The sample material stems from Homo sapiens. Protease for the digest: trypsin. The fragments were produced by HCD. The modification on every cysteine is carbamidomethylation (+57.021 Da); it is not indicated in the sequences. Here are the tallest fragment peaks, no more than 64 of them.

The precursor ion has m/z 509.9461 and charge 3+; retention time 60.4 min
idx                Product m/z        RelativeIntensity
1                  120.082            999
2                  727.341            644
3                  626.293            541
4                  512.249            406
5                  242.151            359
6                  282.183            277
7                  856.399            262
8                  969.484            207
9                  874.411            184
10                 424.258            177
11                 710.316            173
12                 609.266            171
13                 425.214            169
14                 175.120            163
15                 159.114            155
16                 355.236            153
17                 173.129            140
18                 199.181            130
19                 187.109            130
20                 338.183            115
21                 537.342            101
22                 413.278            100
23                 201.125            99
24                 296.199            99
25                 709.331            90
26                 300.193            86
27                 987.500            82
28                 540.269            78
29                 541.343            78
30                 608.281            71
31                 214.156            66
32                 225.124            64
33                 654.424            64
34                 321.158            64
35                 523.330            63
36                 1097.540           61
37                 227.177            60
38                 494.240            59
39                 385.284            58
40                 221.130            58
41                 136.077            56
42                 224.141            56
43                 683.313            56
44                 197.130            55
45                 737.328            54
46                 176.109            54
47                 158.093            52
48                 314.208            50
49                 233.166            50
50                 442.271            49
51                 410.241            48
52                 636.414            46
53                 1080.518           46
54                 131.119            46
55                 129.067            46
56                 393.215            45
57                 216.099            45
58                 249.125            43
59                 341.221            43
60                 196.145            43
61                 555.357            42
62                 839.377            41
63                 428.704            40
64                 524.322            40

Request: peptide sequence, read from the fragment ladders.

Precursor m/z 509.9461 at 3+ works out to 1526.816 Da neutral mass.

y ladder, starting at 19.018 for water plus a proton, read from the C-terminus:
y1 175.120: +156.102 = R
y2 338.183: +163.063 = Y
y3 425.214: +87.031 = S
y4 512.249: +87.035 = S
y5 626.293: +114.044 = N
y6 727.341: +101.048 = T
y7 874.411: +147.070 = F
y8 987.500: +113.089 = L/I
From the final y ion to the whole peptide (MH+): 540.32 = an unread stretch

Take a proton (1.007) as the start and read the b series from the N-terminus:
b2 187.109: +186.102 = a gap that may be S + V (this step gives no order)
b3 300.193: +113.084 = L/I
b4 413.278: +113.085 = L/I
b5 541.343: +128.065 = Q
b6 654.424: +113.081 = L/I

Reading, N- to C-terminus: {186.102}LLQLFTNSSYR (unresolved stretches are given as masses). L stands for leucine or isoleucine, which have the same mass.

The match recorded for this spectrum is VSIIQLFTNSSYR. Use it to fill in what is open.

The gap of 186.102 is VS, calculated 186.100.
The whole peptide comes to 1526.809 Da, against 1526.816 measured.

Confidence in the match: 99%
Interpreted peaks:
y1 +R: 175.120
y2 +Y: 338.183
y3 +S: 425.214
y4 +S: 512.249
y5 +N: 626.293
y6 +T: 727.341
y7 +F: 874.411
y8 +L: 987.500
b2 +VS: 187.109
b3 +I: 300.193
b4 +I: 413.278
b5 +Q: 541.343
b6 +L: 654.424
y1-NH3: 158.093
y2-NH3: 321.158
y4-H2O: 494.240
y5-H2O: 608.281
y5-NH3: 609.266
y6-H2O: 709.331
y6-NH3: 710.316
y7-H2O: 856.399
y7-H2O^2: 428.704
y8-H2O: 969.484
y9-H2O: 1097.540
b3-H2O: 282.183
b5-H2O: 523.330
b6-H2O: 636.414
a2: 159.114
a4: 385.284
SI-CO internal: 173.129
II-CO internal: 199.181
SI internal: 201.125
IQ-CO internal: 214.156
TN internal: 216.099
FT-CO internal: 221.130
II internal: 227.177
IQ internal: 242.151
FT internal: 249.125
SII-H2O internal: 296.199
SII internal: 314.208
IIQ internal: 355.236
SIIQ internal: 442.271
imm. F: 120.082
imm. Y: 136.077